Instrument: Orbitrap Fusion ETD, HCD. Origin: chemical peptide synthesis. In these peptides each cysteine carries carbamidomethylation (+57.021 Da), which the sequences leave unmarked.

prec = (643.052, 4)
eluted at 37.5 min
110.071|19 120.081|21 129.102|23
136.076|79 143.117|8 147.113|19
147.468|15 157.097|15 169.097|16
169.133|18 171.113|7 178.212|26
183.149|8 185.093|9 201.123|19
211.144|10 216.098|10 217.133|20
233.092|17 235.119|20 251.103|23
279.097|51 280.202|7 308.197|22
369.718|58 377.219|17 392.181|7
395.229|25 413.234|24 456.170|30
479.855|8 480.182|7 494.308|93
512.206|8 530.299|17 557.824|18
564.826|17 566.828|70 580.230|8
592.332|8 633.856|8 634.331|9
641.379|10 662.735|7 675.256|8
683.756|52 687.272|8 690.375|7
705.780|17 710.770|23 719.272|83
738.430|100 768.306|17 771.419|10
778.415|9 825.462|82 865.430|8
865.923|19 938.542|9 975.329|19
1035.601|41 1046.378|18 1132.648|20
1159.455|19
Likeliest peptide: YDLANQDHM[+15.9949]M[+15.9949]DAPPLSPFPHIK
Confidence in the match: very strong, 99%
Mods: oxidation on M9 and oxidation on M10
Calculated mass: 2568.1777 Da
Backbone bonds with an ion: 11 of 21
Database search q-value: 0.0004
Neutral mass: 2568.179 Da
Order taken from the database: Y1-D2, A4-D11, P19-I21
Peak assignments: 110.07 [Imm-H], 120.08 [Imm-F], 129.10 [y1-H2O], 136.08 [Imm-Y], 147.11 [y1], 157.10 [SP-CO internal], 169.10 [AP internal], 183.15 [PL-CO internal], 185.09 [SP internal], 201.12 [LS internal], 211.14 [PL internal], 235.12 [PH internal], 251.10 [a2], 279.10 [b2], 308.20 [PPL internal], 369.72 [y6(2+)], 392.18 [b3], 395.23 [PPLS internal], 413.23 [y7(2+)], 494.31 [y4], 557.82 [y10-H2O(2+)], 566.83 [y10(2+)], 592.33 [PFPHI internal], 641.38 [y5], 683.76 [b11(2+)], 719.27 [b12(2+)], 738.43 [y6], 825.46 [y7], 938.54 [y8], 1035.60 [y9], 1132.65 [y10]